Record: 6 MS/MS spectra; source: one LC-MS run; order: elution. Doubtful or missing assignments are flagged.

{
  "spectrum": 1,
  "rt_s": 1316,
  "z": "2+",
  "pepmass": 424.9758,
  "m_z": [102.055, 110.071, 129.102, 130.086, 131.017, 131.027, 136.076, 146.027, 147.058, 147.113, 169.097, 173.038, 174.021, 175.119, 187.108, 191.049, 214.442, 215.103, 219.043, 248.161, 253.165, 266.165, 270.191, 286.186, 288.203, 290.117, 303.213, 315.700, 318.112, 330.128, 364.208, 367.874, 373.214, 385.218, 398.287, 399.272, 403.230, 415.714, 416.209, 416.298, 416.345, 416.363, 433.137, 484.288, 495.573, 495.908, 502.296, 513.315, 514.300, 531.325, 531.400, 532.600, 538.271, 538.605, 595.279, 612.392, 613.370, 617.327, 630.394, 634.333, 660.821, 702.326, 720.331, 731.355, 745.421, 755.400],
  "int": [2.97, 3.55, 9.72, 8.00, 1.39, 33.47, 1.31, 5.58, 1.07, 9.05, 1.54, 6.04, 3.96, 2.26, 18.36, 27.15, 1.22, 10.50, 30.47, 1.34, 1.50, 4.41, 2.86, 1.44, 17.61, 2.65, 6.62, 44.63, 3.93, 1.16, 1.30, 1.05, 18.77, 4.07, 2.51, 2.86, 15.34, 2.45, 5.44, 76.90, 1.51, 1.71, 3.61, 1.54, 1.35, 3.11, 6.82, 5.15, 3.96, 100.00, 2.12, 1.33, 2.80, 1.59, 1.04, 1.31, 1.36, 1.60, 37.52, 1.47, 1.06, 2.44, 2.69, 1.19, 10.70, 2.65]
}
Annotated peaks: -
Sequence: unidentified
Several fragments fit a peptide of similar m/z: CDVDIRK (2+), giving y1+ 147.113, b2+ 219.043, y2+ 303.213, b3+ 318.112, y3+ 416.298, b4+ 433.137, y4+ 531.325, y5+ 630.394, b6+ 702.326, y6+ 745.421

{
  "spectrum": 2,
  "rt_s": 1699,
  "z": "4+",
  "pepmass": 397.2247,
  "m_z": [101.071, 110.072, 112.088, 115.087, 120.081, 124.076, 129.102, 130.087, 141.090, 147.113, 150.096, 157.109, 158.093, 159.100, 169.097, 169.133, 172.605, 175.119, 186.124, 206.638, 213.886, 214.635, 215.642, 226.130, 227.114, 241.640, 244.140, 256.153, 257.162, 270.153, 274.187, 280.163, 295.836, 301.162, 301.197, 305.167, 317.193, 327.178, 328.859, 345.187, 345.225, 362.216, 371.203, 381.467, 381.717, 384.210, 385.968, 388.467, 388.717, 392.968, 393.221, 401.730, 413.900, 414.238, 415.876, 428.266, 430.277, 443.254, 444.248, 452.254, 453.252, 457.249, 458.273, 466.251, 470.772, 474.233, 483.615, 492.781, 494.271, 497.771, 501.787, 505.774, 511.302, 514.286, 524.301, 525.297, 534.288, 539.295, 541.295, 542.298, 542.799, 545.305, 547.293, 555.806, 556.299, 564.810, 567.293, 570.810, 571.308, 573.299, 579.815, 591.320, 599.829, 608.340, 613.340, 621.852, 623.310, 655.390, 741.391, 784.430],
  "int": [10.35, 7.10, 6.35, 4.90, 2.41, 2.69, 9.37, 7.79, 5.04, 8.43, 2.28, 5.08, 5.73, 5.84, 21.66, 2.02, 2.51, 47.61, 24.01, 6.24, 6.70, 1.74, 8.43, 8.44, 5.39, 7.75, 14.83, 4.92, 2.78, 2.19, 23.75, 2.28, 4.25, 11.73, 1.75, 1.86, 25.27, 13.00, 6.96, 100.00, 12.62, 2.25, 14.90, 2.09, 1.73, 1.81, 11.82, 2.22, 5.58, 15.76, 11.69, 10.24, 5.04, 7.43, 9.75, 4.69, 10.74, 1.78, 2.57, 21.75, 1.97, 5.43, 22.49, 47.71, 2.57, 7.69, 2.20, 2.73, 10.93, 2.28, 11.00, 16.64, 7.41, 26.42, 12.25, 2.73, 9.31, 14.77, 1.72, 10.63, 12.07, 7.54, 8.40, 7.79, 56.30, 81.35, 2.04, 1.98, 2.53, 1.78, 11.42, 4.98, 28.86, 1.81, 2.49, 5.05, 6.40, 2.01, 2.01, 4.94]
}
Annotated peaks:
| m/z | ion |
|---|---|
| 564.810 | b10++ |
| 556.299 | b5-H2O+ |
| 175.119 | y1+ |
| 514.286 | b9++ |
| 274.187 | y2+ |
| 458.273 | y4+ |
| 505.774 | b9-NH3++ |
| 392.968 | p-NH3++++ |
| 327.178 | b6-H2O++ |
| 393.221 | p-NH3++++ isotope |
| 542.298 | y5-NH3+ |
| 101.071 | imm(Q) |
| 555.806 | b10-H2O++ |
| 112.088 | imm(R-NH3) |
| 158.093 | y1-NH3+ |
| 157.109 | y1-H2O+ |
| 784.430 | y7-H2O+ |
| 257.162 | y2-NH3+ |
| 613.340 | b11++ |
| 120.081 | imm(F) |
| 280.163 | y5++ |
| 384.210 | b7-NH3++ |
Sequence: ARQAFPLDKTPSVR [toss-up]

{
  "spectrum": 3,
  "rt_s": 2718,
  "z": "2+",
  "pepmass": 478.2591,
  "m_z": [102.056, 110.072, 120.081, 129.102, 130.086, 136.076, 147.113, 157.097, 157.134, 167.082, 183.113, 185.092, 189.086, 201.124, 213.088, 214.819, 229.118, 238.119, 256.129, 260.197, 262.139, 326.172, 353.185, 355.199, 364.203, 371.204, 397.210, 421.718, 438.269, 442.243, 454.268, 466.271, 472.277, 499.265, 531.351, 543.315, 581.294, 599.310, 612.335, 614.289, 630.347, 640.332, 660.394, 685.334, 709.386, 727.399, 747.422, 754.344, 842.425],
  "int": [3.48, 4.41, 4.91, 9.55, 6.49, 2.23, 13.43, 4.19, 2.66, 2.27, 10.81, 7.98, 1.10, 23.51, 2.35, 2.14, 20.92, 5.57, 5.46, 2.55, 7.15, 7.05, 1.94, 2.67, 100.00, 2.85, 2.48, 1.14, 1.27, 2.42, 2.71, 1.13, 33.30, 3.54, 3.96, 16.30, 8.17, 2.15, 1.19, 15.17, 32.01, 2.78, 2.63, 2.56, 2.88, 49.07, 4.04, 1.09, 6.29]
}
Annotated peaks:
| m/z | ion |
|---|---|
| 364.203 | y7++ |
| 727.399 | y7+ |
| 472.277 | y4+ |
| 630.347 | y6+ |
| 201.124 | a2+ |
| 229.118 | b2+ |
| 543.315 | y5+ |
| 147.113 | y1+ |
| 129.102 | y1-H2O+ |
| 581.294 | b6+ |
| 185.092 | internal-PS |
| 262.139 | y2+ |
| 326.172 | b3+ |
| 130.086 | y1-NH3+ |
| 842.425 | y8+ |
| 238.119 | internal-PSA-H2O |
| 256.129 | internal-PSA |
| 157.097 | internal-PS-CO |
| 709.386 | y7-H2O+ |
| 454.268 | y4-H2O+ |
| 355.199 | y7-H2O++ |
| 397.210 | internal-APLD |
| 213.088 | internal-DP |
| 167.082 | internal-PS-H2O |
| 353.185 | internal-PSAP |
| 612.335 | y6-H2O+ |
| 421.718 | y8++ |
Sequence: IDPSAPLDK [near certain]
Precursor mass error: +1.5 ppm
Likely also present: RDVAGDASESALLK (3+), giving y2+ 260.197, b3+ 371.204, b4+ 442.243, b5+ 499.265, y5+ 531.351, b6+ 614.289, y6+ 660.394, y7+ 747.422

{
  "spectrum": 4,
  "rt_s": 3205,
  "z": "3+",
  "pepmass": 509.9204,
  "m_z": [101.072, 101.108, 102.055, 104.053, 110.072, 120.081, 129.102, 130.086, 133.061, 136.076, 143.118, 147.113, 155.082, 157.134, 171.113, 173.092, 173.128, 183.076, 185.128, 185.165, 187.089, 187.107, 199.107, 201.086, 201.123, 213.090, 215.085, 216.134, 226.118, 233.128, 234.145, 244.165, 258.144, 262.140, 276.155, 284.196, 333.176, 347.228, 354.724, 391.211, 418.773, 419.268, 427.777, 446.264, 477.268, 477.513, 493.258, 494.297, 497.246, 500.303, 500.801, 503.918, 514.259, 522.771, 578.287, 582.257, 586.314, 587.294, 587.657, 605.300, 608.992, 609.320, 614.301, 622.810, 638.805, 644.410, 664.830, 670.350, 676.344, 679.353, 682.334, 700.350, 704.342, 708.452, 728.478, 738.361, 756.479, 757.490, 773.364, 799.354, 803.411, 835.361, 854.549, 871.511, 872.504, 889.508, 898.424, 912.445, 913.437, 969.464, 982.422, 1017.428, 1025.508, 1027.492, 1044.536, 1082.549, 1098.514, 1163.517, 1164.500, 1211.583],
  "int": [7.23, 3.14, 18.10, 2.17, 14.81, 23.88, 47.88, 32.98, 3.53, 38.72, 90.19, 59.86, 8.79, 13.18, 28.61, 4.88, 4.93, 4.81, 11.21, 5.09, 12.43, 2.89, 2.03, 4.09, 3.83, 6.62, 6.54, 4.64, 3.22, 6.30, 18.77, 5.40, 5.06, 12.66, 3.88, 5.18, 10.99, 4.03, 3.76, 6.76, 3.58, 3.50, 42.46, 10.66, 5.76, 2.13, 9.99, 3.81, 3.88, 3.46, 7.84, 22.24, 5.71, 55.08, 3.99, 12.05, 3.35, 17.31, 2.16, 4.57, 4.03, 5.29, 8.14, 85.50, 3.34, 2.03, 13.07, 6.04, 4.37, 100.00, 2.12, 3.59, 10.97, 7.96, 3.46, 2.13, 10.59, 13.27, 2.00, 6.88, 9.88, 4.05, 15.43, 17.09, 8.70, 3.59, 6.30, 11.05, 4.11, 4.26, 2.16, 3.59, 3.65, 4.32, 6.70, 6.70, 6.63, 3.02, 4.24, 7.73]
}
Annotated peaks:
| m/z | ion |
|---|---|
| 147.113 | y1+ |
| 129.102 | y1-H2O+ |
| 130.086 | y1-NH3+ |
| 120.081 | imm(F) |
| 503.918 | p-H2O+++ |
| 234.145 | y2+ |
| 102.055 | imm(E) |
| 664.830 | y11++ |
| 582.257 | b10-H2O++ |
| 614.301 | y10++ |
| 101.072 | a1+ |
| 477.268 | y4-NH3+ |
| 609.320 | y5+ |
| 183.076 | b2-NH3+ |
| 216.134 | y2-H2O+ |
| 605.300 | y10-H2O++ |
| 1164.500 | b10-NH3+ |
| 347.228 | y3+ |
| 497.246 | b5-NH3+ |
| 494.297 | y4+ |
| 700.350 | y12++ |
| 1017.428 | b9-NH3+ |
| 638.805 | b11-H2O++ |
| 101.108 | imm(K) |
| 1163.517 | b10-H2O+ |
| 738.361 | y6+ |
| 773.364 | b7-NH3+ |
Sequence: QATGRFEEDFISK [near certain]
Precursor mass error: +1.9 ppm
Likely also present: YPLRLIDK (2+), giving y2+ 262.140, y5+ 644.410, b6+ 756.479, y6+ 757.490, y7+ 854.549

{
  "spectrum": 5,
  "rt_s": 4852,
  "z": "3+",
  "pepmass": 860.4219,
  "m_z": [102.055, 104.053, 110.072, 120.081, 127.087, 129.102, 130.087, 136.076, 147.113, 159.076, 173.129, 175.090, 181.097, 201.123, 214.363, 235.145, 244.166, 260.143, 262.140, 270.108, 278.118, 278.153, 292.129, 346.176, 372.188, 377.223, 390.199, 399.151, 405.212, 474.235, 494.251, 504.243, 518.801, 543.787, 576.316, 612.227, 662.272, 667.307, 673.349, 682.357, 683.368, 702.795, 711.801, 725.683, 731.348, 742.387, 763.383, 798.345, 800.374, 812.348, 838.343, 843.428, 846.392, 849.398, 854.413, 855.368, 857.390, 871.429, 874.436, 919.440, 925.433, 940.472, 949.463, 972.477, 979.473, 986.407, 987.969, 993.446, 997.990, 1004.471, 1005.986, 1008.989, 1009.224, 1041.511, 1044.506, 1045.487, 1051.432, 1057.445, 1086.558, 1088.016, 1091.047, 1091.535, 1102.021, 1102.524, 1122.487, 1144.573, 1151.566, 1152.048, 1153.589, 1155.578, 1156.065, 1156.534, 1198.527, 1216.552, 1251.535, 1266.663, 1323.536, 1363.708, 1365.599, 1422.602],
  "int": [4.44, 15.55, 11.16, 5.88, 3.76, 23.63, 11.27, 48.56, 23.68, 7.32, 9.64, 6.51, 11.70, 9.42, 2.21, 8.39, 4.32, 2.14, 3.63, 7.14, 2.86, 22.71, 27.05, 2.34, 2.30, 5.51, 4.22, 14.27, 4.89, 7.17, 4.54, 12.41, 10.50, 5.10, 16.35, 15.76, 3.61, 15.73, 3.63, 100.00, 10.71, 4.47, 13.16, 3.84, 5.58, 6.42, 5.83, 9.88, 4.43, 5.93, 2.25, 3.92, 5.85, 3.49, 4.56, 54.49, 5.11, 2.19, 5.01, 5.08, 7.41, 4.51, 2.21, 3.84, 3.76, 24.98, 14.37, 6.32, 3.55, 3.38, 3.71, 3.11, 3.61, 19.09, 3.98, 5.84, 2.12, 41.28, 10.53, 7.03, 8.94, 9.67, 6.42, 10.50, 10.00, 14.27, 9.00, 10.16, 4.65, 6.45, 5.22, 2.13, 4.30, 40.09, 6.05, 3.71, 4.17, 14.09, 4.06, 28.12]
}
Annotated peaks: -
Sequence: no reliable match
Several fragments fit a peptide of similar m/z: VTYMVHDFEEGGGVAMGMYNQDK (3+), giving y1+ 147.113, b2+ 201.123, y2+ 262.140, y3+ 390.199, y4+ 504.243, y5+ 667.307, y6+ 798.345, y7+ 855.368, y8+ 986.407, b8+ 993.446, y9+ 1057.445, b9+ 1122.487, b10+ 1251.535, b13+ 1422.602

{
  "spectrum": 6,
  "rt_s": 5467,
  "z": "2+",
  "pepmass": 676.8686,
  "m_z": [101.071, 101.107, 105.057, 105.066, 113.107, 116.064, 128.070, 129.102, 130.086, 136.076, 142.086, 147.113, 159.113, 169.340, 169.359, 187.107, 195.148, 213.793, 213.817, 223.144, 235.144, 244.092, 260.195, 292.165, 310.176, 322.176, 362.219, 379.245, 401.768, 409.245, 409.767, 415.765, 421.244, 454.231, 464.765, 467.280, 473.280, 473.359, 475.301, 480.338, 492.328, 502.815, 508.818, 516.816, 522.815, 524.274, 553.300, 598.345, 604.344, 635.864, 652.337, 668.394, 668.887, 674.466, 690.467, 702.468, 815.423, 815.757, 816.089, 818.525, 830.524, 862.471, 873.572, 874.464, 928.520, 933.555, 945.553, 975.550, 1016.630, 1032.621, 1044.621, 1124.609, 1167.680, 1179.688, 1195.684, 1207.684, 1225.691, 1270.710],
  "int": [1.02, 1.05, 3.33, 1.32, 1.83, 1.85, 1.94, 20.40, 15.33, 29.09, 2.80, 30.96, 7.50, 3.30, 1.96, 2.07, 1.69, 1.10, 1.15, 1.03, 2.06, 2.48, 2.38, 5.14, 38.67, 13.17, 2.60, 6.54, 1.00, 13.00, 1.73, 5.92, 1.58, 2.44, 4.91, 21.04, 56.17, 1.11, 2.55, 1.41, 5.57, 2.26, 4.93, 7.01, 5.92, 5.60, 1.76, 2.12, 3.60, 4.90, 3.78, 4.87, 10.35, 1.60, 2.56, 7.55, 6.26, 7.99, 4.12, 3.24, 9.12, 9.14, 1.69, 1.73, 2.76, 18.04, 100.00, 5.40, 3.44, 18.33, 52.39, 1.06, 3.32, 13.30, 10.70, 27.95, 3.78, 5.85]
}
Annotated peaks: -
Sequence: unknown

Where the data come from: This one is from Mus musculus. Experimental condition: strain: C57BL/10J; extract: SDS lysate, MED FASP LysC and trypsin digest. Proteolysis: trypsin. The mass spectrometer used was Q Exactive HF, with HCD as the fragmentation method.